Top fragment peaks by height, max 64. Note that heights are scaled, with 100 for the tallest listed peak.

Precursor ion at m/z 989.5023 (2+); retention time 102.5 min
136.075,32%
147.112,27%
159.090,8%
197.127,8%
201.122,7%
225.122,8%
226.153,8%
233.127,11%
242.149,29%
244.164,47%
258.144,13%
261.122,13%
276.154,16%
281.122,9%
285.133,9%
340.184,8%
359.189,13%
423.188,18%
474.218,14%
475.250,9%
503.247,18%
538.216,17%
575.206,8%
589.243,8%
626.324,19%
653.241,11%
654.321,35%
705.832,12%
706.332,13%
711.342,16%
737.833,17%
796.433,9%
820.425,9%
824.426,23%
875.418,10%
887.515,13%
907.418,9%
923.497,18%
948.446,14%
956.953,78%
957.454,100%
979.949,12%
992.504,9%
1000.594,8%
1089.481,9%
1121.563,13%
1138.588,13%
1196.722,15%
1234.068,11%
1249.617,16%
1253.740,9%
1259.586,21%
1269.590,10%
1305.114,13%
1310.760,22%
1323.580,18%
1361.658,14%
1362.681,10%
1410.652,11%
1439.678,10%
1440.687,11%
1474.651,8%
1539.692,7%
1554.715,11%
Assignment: GSYNDMGGPVITTQVTIPK
Confidence: 0.90
Other possibilities: none in contention
Modified residues: none | Elemental formula: C86H140N22O29S | Calculated monoisotopic mass: 1976.9877 Da | Precursor error: +1.2 ppm | Measured neutral mass: 1976.990 Da
Peak identities: {"136.075": "imm. Y", "147.112": "y1", "226.153": "y2-18", "244.164": "y2", "887.515": "y8", "1000.594": "y9", "1196.722": "y11", "1253.740": "y12", "1310.760": "y13"}
Probably mixed in: YPIEHGIITNWDDM(+15.99)EK, charge 2, m/z 988.95; its peaks: b2 261.122, y2 276.154, y3 423.188, b4 503.247, y4 538.216, y5 653.241, b8 923.497, b10 1138.588, y12 1474.651, b13 1554.715

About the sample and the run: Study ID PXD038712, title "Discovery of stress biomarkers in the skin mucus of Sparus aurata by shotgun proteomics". The sample under study is from Sparus aurata. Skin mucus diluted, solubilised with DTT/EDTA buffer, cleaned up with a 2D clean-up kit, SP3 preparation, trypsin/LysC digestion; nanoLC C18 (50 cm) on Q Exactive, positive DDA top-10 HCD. Conditions of this sample: material: skin mucus; treatment: hypoxia. The digest was prepared with trypsin. The data come from Q Exactive.